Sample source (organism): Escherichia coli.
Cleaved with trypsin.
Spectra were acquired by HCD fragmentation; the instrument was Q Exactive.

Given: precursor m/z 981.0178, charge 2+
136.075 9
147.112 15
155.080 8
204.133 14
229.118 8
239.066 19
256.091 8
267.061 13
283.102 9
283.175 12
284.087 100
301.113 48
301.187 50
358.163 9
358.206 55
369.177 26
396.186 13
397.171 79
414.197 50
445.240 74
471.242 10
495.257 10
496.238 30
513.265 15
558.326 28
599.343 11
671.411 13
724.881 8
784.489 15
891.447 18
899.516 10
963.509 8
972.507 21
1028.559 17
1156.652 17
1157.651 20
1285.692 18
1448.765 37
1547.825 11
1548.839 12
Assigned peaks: [(147.112, "y1"), (204.133, "y2"), (301.187, "y3"), (358.206, "y4"), (445.240, "y5"), (558.326, "y6"), (671.411, "y7"), (784.489, "y8"), (899.516, "y9"), (1028.559, "y10"), (1156.652, "y11"), (1285.692, "y12"), (1448.765, "y13"), (724.881, "y13 2+"), (1547.825, "y14"), (301.113, "b2"), (414.197, "b3"), (513.265, "b4"), (283.175, "y3-H2O"), (283.102, "b2-H2O"), (284.087, "b2-NH3"), (396.186, "b3-H2O"), (397.171, "b3-NH3"), (495.257, "b4-H2O"), (496.238, "b4-NH3"), (972.507, "precursor-NH3 2+"), (155.080, "internal GP"), (229.118, "internal DL"), (471.242, "internal EDLL"), (136.075, "Y immonium"), (1157.651, "y11 isotope"), (1548.839, "y14 isotope")]
Shortlist: {"QD[+57.0215]LVYEKEDLLISGPGK": "45%", "[+57.0215]-QDLVYEKEDLLISGPGK": "10%"}
Positional isomers that this scan does not fully resolve.